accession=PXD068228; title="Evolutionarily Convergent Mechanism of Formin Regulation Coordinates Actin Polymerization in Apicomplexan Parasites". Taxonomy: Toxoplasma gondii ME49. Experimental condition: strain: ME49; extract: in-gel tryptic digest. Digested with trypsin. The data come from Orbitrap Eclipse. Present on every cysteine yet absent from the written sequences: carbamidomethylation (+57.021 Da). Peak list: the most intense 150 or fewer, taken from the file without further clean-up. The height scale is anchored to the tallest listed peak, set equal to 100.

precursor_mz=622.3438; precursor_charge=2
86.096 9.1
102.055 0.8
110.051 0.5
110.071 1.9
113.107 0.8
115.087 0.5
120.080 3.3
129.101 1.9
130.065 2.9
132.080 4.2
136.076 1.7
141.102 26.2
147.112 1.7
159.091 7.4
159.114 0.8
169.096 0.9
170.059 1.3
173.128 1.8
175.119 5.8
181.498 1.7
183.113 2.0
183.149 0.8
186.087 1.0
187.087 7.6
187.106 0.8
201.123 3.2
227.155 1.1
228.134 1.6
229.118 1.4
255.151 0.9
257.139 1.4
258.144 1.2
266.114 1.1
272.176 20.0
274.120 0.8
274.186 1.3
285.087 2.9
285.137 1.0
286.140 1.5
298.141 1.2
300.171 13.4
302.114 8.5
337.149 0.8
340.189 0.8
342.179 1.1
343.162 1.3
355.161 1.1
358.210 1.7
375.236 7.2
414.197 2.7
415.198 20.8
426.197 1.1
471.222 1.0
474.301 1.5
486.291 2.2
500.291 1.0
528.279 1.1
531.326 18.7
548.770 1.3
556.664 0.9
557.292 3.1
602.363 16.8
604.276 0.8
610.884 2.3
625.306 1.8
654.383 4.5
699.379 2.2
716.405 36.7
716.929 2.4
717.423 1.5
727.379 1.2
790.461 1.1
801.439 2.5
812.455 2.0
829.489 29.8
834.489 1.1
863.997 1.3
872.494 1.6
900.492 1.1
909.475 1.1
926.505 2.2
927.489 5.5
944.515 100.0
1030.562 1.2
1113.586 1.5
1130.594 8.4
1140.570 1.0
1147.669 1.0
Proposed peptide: LWDLNAGVTVR
Match confidence: very high
Runners-up: nothing close
Modified residues: none
Formula: C56H90N16O16
Calculated monoisotopic mass: 1242.6721 Da
Error: +0.8 ppm
Share of listed intensity explained: 76%
Cleavages seen: 10 of 10
Protein: Guanine nucleotide-binding protein (TGME49_216880, A0A125YYS0)
Protein positions: 94-104
Measured neutral mass: 1242.673 Da
Stretches of unproven order: none
Fragment matches: imm L/I 86.10, imm W 159.09, int. VT-28 173.13, y1 175.12, int. VT-18 183.11, int. NA 186.09, int. VT 201.12, int. LN 228.13, int. DL 229.12, int. GVT 258.14, a2 272.18, int. WD-28 274.12, y2 274.19, b2 300.17, int. WD 302.11, int. NAGV 342.18, int. DLN 343.16, y3-17 358.21, y3 375.24, int. DLNA 414.20, b3 415.20, y4 474.30, b4 528.28, y5 531.33, y10-17^2 557.29, y6 602.36, y7-17 699.38, y7 716.41, y8-17 812.46, y8 829.49, y9-18 926.51, y9-17 927.49, y9 944.52, y10 1130.59